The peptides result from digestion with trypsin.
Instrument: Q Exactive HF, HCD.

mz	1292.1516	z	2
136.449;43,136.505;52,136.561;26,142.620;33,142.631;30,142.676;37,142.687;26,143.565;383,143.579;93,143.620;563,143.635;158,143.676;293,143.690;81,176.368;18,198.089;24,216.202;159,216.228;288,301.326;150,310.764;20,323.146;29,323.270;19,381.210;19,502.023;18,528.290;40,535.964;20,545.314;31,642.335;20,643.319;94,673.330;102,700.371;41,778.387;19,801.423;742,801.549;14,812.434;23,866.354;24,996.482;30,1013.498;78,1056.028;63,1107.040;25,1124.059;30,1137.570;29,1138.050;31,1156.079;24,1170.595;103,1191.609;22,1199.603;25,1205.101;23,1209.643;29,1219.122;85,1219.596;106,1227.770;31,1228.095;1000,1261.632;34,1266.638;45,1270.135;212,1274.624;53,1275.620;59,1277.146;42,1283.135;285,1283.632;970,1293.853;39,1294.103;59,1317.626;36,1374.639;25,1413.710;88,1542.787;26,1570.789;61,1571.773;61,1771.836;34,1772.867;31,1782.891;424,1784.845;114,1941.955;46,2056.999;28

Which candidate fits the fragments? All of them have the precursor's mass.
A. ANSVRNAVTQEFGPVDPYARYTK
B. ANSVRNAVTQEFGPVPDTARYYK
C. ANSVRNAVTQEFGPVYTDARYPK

It is B, ANSVRNAVTQEFGPVPDTARYYK.

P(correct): 99%
Fragment annotation:
700.37  y_5
801.42  y_6 +T
1013.50  y_8 +PD
1209.64  y_10 +PV
1266.64  y_11 +G
1413.71  y_12 +F
1542.79  y_13 +E
1771.84  y_15 +TQ
1941.96  y_17 +AV
1156.08  y_20^2+ +VRN
1199.60  y_21^2+ +S
528.29  b_5
642.34  b_6 +N
812.43  b_8 +AV
1170.60  b_11 +TQE
1570.79  b_15
1782.89  b_17 +PD
1056.03  b_20^2+ +TAR
1137.57  b_21^2+ +Y
1219.12  b_22^2+ +Y
996.48  y_8-NH3
1191.61  y_10-H2O
1283.14  p-H2O^2+
1283.63  p-NH3^2+